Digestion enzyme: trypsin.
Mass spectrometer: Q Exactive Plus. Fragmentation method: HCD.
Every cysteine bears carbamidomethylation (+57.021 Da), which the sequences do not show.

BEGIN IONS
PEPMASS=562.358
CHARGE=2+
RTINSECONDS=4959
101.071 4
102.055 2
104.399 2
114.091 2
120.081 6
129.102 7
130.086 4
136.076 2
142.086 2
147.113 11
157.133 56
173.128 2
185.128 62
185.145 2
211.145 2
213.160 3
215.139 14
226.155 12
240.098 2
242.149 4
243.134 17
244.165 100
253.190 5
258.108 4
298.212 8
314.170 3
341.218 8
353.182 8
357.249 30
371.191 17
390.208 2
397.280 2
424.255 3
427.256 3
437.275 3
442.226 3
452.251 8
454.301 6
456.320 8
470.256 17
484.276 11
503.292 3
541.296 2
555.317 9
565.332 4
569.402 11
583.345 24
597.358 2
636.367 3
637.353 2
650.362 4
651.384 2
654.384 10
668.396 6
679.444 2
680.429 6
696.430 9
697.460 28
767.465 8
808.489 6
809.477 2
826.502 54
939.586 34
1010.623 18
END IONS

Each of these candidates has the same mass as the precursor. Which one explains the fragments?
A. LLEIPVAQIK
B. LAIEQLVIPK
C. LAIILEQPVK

The answer is B, LAIEQLVIPK. Matched b and y ions: 2 for A, 15 for B and 6 for C.

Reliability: very high, 99%
Matched peaks: 101.071 (immonium Q) | 102.055 (immonium E) | 129.102 (y1-H2O+) | 130.086 (y1-NH3+) | 147.113 (y1+) | 157.133 (a2+) | 185.128 (b2+) | 211.145 (int(IP)) | 213.160 (int(LV)) | 215.139 (int(IE-CO)) | 226.155 (y2-H2O+) | 240.098 (int(EQ-H2O)) | 242.149 (int(QL)) | 243.134 (int(IE)) | 244.165 (y2+) | 258.108 (int(EQ)) | 298.212 (b3+) | 314.170 (int(AIE)) | 341.218 (int(QLV)) | 353.182 (int(IEQ-H2O)) | 357.249 (y3+) | 371.191 (int(IEQ)) | 427.256 (b4+) | 442.226 (int(AIEQ)) | 454.301 (int(QLVI)) | 456.320 (y4+) | 484.276 (int(IEQL)) | 555.317 (b5+) | 569.402 (y5+) | 668.396 (b6+) | 680.429 (y6-NH3+) | 697.460 (y6+) | 767.465 (b7+) | 808.489 (y7-H2O+) | 809.477 (y7-NH3+) | 826.502 (y7+) | 939.586 (y8+) | 1010.623 (y9+)